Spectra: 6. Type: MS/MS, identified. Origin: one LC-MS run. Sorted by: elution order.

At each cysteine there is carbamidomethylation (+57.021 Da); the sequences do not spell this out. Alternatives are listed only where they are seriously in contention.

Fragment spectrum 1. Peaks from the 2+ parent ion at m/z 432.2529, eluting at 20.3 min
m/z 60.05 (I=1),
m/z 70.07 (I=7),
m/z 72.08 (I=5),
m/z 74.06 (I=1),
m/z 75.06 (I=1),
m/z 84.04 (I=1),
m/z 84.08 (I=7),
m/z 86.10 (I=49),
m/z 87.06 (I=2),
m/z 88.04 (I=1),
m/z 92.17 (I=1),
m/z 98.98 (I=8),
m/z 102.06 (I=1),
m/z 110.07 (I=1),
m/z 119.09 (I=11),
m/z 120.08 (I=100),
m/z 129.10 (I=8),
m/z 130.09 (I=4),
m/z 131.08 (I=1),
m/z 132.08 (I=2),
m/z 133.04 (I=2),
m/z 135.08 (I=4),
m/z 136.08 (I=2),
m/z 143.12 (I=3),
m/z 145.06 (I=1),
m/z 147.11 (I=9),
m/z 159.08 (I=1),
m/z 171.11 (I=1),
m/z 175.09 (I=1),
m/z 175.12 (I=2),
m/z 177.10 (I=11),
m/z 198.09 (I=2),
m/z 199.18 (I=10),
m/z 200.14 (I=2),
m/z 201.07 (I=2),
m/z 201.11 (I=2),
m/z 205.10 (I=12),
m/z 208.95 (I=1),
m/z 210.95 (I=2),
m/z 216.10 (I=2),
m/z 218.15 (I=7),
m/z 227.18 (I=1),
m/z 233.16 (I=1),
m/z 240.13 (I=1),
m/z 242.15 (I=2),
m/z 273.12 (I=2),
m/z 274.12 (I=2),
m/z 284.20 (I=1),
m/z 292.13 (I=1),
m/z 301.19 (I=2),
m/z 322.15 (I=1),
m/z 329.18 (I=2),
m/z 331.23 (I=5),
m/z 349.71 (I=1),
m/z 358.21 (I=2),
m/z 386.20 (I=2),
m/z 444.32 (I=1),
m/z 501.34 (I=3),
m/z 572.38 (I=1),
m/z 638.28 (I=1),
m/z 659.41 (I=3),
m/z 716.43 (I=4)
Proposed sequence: FGSAGIIAK, probability 99%
Mods: none
What each peak is:
60.05: immonium S
84.08: immonium K-NH3
86.10: immonium L/I
120.08: immonium F
129.10: y1-H2O
130.09: y1-NH3
131.08: int SA-CO
143.12: int GI-CO
145.06: int GS
147.11: y1
159.08: int SA
171.11: int GI
177.10: a2
198.09: int GSA-H2O
199.18: int II-CO
200.14: y2-H2O
205.10: b2
216.10: int GSA
218.15: y2
227.18: int II
242.15: int AGI
273.12: int GSAG
274.12: b3-H2O
284.20: int GII
292.13: b3
329.18: int SAGI
331.23: y3
349.71: y8-H2O^2
444.32: y4
501.34: y5
572.38: y6
659.41: y7
716.43: y8

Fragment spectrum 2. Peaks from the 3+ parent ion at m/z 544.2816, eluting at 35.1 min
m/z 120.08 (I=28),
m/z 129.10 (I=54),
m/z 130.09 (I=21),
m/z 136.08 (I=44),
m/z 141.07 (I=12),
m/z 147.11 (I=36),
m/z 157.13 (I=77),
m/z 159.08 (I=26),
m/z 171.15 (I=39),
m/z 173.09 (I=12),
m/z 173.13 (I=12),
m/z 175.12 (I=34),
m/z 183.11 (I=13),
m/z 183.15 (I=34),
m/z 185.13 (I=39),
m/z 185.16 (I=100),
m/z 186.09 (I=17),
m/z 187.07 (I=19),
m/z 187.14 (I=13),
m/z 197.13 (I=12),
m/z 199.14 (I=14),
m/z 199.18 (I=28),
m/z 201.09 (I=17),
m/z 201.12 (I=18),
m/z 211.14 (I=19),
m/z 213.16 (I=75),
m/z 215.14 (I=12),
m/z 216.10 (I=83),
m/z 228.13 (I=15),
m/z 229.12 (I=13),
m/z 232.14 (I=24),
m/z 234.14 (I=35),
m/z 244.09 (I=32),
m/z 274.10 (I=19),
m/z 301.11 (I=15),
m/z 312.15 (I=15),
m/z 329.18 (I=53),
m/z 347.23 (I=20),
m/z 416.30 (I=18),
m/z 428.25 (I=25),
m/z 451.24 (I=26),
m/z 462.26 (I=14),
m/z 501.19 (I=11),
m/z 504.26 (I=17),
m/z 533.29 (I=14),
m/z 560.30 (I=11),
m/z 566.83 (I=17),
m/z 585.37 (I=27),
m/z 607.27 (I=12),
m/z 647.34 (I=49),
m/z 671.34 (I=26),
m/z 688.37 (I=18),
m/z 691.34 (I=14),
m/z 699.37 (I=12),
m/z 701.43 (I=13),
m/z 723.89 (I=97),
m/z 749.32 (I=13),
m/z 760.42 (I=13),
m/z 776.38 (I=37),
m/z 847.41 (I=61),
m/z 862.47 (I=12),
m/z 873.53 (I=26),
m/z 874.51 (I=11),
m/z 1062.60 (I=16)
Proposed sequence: SQLVDQIAENADISK, probability 99%
Mods: none
What each peak is:
129.10: y1-H2O
130.09: y1-NH3
147.11: y1
216.10: b2
234.14: y2
301.11: int NAD
312.15: b3-NH3
329.18: b3
347.23: y3
428.25: b4
462.26: y4
533.29: y5
647.34: y6
671.34: b6
699.37: y13-H2O^2
776.38: y7
847.41: y8

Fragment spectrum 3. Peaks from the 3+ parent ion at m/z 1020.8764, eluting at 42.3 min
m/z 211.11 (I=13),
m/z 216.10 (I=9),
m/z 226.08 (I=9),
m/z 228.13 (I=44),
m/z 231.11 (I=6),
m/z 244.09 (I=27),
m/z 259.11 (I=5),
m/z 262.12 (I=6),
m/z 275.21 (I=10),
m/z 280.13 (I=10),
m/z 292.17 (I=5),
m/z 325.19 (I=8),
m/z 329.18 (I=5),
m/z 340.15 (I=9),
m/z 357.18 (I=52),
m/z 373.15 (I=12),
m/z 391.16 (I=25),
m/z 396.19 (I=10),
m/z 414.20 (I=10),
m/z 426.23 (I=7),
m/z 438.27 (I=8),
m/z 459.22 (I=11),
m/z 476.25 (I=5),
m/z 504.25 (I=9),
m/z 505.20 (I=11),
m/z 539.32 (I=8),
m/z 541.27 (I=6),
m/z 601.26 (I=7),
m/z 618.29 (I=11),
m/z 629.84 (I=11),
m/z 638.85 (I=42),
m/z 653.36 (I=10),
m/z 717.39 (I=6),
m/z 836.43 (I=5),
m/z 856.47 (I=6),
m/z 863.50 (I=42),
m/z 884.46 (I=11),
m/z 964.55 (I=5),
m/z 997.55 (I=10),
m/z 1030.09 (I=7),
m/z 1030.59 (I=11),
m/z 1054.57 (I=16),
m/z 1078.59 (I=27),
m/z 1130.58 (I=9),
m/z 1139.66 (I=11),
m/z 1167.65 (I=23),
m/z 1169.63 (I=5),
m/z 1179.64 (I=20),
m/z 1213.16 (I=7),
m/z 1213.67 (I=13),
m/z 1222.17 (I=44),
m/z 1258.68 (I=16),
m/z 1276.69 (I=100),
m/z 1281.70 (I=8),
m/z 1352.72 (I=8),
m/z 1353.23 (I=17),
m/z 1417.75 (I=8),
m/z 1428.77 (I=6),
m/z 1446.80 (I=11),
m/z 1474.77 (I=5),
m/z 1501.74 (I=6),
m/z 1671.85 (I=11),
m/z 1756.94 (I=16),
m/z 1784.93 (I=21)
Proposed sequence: INEFNPTADRPFVLGLPTGGTPLNTYKK, probability 99%
Mods: none
What each peak is:
211.11: b2-NH3
216.10: int NT
226.08: int NE-H2O
228.13: b2
244.09: int NE
262.12: int FN
275.21: y2
292.17: int YK
325.19: int PLN
329.18: a3
340.15: b3-NH3
357.18: b3
373.15: int NEF-H2O
391.16: int NEF
414.20: int PTGGT
426.23: int TPLN
438.27: y3
476.25: a4
504.25: b4
505.20: int NEFN
539.32: y4
541.27: int PTADR
601.26: b5-NH3
618.29: b5
629.84: y12-H2O^2
638.85: y12^2
653.36: y5
717.39: int PLNTYK
836.43: b15^2
863.50: y7
884.46: b16-NH3^2
964.55: y8
1030.09: y19^2
1030.59: y19^2 M+1
1078.59: y10
1179.64: y11
1213.16: y23-H2O^2
1213.67: y23-NH3^2
1222.17: y23^2
1258.68: y12-H2O
1276.69: y12
1352.72: y25^2
1353.23: y25^2 M+1
1446.80: y14
1501.74: b13
1671.85: b15
1756.94: a16
1784.93: b16

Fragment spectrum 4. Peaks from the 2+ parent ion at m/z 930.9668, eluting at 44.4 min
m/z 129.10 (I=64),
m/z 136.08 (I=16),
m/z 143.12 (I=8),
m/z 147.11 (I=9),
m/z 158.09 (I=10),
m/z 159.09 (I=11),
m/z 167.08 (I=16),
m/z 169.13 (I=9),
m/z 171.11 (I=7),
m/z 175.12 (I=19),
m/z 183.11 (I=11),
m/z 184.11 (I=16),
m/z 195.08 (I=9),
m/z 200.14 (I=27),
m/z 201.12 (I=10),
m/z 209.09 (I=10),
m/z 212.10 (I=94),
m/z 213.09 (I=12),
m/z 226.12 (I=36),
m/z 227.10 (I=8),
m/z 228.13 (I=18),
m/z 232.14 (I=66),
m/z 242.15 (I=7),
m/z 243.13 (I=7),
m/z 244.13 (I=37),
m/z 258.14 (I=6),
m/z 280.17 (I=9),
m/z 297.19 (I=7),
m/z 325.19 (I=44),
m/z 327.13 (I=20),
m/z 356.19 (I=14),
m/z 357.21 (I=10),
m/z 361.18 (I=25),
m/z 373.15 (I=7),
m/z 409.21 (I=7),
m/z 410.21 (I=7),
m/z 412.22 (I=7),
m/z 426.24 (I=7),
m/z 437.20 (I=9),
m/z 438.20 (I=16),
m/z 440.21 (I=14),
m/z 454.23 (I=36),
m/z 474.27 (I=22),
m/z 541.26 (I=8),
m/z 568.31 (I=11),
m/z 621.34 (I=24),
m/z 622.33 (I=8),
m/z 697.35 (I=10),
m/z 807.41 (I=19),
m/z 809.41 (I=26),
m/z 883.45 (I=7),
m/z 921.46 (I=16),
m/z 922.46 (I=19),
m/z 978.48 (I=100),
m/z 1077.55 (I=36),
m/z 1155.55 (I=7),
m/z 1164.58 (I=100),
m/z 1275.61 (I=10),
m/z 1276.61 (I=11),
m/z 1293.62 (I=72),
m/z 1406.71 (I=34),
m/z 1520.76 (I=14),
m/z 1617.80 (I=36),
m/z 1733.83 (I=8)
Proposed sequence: KDPNLESVGNWFLEGR, probability 99%
Mods: none
What each peak is:
158.09: y1-NH3
159.09: immonium W
175.12: y1
184.11: int PN-CO
200.14: int NL-CO
212.10: int PN
213.09: int DP
226.12: b2-H2O
227.10: b2-NH3
228.13: int NL
232.14: y2
243.13: int LE
244.13: b2
325.19: int PNL
327.13: int DPN
361.18: y3
438.20: b4-NH3
440.21: int DPNL
454.23: int PNLE
474.27: y4
541.26: int PNLES
568.31: b5
621.34: y5
697.35: b6
807.41: y6
809.41: y14^2
883.45: b8
921.46: y7
922.46: precursor-NH3^2
978.48: y8
1077.55: y9
1164.58: y10
1275.61: y11-H2O
1276.61: y11-H2O M+1
1293.62: y11
1406.71: y12
1520.76: y13
1617.80: y14

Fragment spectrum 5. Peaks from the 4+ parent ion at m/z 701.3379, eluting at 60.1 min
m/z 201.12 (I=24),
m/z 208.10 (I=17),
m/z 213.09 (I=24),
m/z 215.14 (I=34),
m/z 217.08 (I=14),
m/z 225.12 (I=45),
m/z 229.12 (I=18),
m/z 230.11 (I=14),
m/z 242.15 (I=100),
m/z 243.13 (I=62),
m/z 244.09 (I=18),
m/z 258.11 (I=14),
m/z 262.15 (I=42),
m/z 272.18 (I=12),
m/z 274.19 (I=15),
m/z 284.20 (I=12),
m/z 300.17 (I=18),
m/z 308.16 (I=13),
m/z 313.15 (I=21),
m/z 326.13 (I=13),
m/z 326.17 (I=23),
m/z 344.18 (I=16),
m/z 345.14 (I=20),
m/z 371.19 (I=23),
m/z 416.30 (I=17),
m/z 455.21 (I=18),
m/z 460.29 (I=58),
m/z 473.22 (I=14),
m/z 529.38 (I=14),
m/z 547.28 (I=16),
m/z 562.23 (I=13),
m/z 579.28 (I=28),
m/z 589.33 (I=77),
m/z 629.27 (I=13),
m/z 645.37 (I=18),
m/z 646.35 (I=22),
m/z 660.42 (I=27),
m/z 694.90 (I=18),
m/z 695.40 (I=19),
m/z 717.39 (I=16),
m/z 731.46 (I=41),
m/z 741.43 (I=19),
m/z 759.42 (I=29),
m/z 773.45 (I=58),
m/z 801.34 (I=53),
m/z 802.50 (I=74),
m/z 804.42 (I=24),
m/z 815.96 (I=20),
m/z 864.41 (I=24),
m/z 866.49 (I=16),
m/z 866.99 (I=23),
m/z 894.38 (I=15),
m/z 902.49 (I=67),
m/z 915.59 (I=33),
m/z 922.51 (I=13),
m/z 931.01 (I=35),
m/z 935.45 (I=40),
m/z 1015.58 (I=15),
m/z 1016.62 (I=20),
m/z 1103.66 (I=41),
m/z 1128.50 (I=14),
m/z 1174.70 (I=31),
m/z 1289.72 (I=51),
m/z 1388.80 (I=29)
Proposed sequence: SDM[+15.9949]KHDVDALETQDWLEALESVVR, probability 90%
Mods: oxidation on M3
What each peak is:
274.19: y2
326.17: int LET-H2O
344.18: int LET
345.14: int TQD
460.29: y4
589.33: y5
629.27: b11^2
773.45: y7
801.34: b14^2
894.38: b15^2
902.49: y8
1015.58: y9
1128.50: b10
Likely interfering peptide: LQETLEVDASTIAAMLLKR (3+, m/z 701.39): b2 242.15, b3 371.19, y3 416.30, y4 529.38, y5 660.42, y6 731.46, y7 802.50, y9 1016.62, y10 1103.66, y11 1174.70, y12 1289.72, y13 1388.80

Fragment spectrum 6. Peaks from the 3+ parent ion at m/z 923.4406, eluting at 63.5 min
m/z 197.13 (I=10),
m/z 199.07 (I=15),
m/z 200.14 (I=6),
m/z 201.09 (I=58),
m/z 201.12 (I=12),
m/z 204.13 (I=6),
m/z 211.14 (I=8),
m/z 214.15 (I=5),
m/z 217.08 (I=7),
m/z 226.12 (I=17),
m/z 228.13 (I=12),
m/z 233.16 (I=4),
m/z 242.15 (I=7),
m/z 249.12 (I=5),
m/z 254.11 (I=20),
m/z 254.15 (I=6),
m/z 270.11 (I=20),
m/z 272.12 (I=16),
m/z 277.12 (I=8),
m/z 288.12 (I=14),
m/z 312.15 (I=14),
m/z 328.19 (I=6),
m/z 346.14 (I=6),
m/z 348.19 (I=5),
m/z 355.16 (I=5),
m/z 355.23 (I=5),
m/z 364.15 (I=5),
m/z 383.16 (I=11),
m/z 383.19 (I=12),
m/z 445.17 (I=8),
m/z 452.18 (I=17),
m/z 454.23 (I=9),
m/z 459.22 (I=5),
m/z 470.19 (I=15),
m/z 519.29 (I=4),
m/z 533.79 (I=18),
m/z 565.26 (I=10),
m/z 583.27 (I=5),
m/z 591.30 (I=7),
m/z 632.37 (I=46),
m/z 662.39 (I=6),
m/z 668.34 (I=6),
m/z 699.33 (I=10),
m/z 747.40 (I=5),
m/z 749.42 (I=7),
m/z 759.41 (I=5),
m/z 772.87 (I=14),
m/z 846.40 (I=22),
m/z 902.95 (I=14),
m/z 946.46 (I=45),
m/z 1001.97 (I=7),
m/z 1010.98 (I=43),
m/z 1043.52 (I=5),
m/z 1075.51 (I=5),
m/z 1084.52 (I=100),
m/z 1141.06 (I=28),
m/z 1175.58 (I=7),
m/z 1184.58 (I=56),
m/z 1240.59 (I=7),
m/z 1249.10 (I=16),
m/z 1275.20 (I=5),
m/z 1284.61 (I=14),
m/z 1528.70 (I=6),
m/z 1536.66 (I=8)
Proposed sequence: EAAESLFESLFFSEDRYDLSTVGR, probability 99%
Mods: none
What each peak is:
199.07: int ES-H2O
201.09: b2
201.12: int SL
217.08: int ES
249.12: int FE-CO
254.11: b3-H2O
270.11: int AES-H2O
272.12: b3
277.12: int FE
288.12: int AES
346.14: int FES-H2O
348.19: int SLF
364.15: int FES
383.16: b4-H2O
470.19: b5-H2O
519.29: y5
533.79: y9^2
583.27: b6-H2O
591.30: y10^2
632.37: y6
699.33: y12^2
747.40: y7
772.87: y13^2
846.40: y14^2
902.95: y15^2
946.46: y16^2
1001.97: y17-H2O^2
1010.98: y17^2
1075.51: y18-H2O^2
1084.52: y18^2
1141.06: y19^2
1175.58: y20-H2O^2
1184.58: y20^2
1240.59: y21-NH3^2
1249.10: y21^2
1284.61: y22^2

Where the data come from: Sampled organism(s): Aliivibrio salmonicida LFI1238. Sample conditions: strain: LFI1238; medium: minimal medium with 1% beta-chitin as sole carbon source; time: mid-exponential phase. The peptides come from proteins digested with trypsin. Peptides were fragmented with HCD and the spectra were recorded on Q Exactive.